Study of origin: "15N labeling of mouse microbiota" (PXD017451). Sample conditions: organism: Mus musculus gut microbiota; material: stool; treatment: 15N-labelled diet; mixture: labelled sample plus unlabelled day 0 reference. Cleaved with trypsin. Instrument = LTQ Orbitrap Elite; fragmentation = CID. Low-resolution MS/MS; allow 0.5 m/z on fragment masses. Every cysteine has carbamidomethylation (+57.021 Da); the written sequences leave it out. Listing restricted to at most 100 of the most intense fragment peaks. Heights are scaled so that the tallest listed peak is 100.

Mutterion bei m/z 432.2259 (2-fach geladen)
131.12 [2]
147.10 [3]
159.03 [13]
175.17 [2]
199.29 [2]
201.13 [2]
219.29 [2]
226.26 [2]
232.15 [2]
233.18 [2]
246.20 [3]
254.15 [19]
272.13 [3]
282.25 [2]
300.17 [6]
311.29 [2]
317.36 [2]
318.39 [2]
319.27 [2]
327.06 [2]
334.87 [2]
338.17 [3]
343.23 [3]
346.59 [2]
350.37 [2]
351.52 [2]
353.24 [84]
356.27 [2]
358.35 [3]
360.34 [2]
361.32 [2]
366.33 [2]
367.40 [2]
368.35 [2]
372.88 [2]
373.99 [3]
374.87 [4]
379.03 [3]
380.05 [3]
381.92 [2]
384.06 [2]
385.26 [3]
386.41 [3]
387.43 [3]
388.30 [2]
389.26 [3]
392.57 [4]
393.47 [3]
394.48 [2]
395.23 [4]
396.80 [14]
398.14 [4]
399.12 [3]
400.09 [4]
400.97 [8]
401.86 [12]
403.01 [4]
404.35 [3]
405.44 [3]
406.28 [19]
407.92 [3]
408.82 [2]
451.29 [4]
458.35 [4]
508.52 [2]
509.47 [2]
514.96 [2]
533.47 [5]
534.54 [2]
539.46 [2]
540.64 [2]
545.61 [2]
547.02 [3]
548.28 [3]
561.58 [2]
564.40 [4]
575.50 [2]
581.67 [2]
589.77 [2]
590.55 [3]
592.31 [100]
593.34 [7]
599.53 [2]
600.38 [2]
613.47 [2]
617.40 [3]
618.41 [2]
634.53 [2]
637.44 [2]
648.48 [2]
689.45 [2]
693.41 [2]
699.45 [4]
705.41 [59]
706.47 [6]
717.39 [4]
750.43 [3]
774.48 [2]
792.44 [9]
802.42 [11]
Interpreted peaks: y1 +K = 147.10, y2 +V = 246.20, y3 +C = 406.28, y4 +W = 592.31, y5 +L = 705.41, y5++ = 353.24, y6 +S = 792.44, y6++ = 396.80, b3 +ASL = 272.13, b4 +W = 458.35, b6 +CV = 717.39, y3-NH3 = 389.26, b3-H2O = 254.15, b6-H2O = 699.45, a2 = 131.12, y4 13C = 593.34, y5 13C = 706.47
Candidate: ASLWCVK
Certainty: high
Close rivals: none
Share of listed intensity explained: 59%; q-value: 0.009; Residues the ladder does not order: none